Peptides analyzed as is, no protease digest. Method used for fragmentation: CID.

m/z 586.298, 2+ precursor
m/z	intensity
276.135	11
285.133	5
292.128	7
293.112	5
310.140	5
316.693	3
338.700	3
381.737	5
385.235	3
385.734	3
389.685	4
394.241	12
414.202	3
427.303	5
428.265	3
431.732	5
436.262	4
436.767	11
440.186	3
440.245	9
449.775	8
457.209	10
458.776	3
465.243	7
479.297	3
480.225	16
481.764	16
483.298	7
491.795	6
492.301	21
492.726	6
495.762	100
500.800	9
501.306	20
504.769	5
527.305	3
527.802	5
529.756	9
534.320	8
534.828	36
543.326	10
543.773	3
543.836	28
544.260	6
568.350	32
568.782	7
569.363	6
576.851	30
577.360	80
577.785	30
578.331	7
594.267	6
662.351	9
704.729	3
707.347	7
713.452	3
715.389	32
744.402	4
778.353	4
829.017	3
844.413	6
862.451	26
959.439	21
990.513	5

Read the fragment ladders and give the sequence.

Precursor m/z 586.298 at 2+ works out to 1170.581 Da neutral mass.

y series (read from the C-terminus; start 19.018, water plus a proton):
y2 310.140: +291.122 = a gap that may be Q + Y (this step gives no order)
y3 457.209: +147.069 = F
y4 594.267: +137.058 = H
y5 707.347: +113.080 = L/I
y6 844.413: +137.066 = H
y7 959.439: +115.026 = D
What remains between the final y ion and the whole peptide (MH+)? 212.15 = a gap that may be L/I + V (this step gives no order)

b series, read from the N-terminus, starting from a proton (1.007):
b? 465.243: +464.236 = an unresolved gap
b? 578.331: +113.088 = L/I
b? 715.389: +137.058 = H
b? 862.451: +147.062 = F
b? 990.513: +128.062 = Q
Remainder from the last b ion to MH+ minus water: 163.07 = Y

Partial sequence: {212.15}DHLHFQY. Any L could be I.

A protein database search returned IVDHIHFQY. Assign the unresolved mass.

212.15 Da is IV, whose residues add up to 212.152.
Peptide mass: 1170.582 Da (calculated).

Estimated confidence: 99%
Peak labels: y2 = 310.140; y3 = 457.209; y4 = 594.267; y5 = 707.347; y6 = 844.413; y7 = 959.439; y7++ = 480.225; y8++ = 529.756; b4 = 465.243; b5 = 578.331; b6 = 715.389; b7 = 862.451; b7++ = 431.732; b8 = 990.513; b8++ = 495.762; y2-H2O = 292.128; y2-NH3 = 293.112; y3-NH3 = 440.186; p-NH3++ = 577.785